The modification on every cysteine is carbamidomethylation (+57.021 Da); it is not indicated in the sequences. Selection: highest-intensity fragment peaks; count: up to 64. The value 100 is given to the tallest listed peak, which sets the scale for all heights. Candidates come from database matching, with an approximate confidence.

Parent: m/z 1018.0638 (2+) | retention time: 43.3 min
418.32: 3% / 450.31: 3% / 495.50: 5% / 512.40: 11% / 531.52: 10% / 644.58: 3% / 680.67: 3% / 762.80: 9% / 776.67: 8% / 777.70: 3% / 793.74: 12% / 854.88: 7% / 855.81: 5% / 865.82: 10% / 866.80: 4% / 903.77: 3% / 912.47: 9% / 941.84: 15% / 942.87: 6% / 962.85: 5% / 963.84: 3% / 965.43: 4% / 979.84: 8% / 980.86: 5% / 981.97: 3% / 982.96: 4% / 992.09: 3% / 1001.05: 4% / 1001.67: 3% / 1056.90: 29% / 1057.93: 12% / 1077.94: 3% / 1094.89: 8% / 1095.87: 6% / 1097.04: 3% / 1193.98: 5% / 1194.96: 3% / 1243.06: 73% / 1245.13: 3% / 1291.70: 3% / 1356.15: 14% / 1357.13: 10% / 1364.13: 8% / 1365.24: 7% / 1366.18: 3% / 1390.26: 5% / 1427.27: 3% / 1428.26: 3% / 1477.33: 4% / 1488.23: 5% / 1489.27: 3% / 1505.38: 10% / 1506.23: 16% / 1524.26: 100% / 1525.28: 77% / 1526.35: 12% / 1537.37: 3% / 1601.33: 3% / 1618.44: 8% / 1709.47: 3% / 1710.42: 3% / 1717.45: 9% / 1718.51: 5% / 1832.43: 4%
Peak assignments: y5 at 531.52, y6 +I at 644.58, y8 +PL at 854.88, y9 +S at 941.84, y10 +D at 1056.90, y11 +W at 1243.06, y12 +L at 1356.15, y13 +A at 1427.27, y14 +P at 1524.26, y14 2+ at 762.80, y17 2+ +NGQ at 912.47, b5 at 512.40, b7 +PA at 680.67, b8 +L at 793.74, b9 +W at 979.84, b10 +D at 1094.89, b16 at 1717.45, b17 +D at 1832.43, y14-H2O at 1506.23, b5-NH3 at 495.50, b8-NH3 at 776.67, b9-NH3 at 962.85, b10-NH3 at 1077.94, b14-NH3 at 1488.23, b15-NH3 at 1601.33, a13 at 1364.13, b8-NH3 isotope at 777.70, y8 isotope at 855.81, y9 isotope at 942.87, b9-NH3 isotope at 963.84, b9 isotope at 980.86, y10 isotope at 1057.93, b10 isotope at 1095.87, y12 isotope at 1357.13, y13 isotope at 1428.26, b14-NH3 isotope at 1489.27, y14 isotope at 1525.28, b16 isotope at 1718.51
ID: IVNGQPALWDSPLILVDGK [0.99]
Formula: C94H151N23O27 | Calculated mass: 2034.1150 Da | Explained intensity: 82% | Cleavages seen: 12 of 18

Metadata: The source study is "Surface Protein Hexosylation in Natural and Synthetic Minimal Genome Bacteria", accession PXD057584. The study's record names Mycoplasmoides genitalium G37 and Mycoplasma mycoides subsp. capri str. GM12. Sample conditions: strain: JCVI-Syn3A; material: membrane-enriched cell fraction; genotype: synthetic minimal genome; medium: SP4 medium with 3 mg/mL maltose; time: stationary phase; extract: trypsin/Lys-C digest, C18 cleanup. Peptides were produced with trypsin as the protease. Analysis was carried out on LTQ Orbitrap Velos Pro. Expect fragment mass errors of up to 0.5 m/z.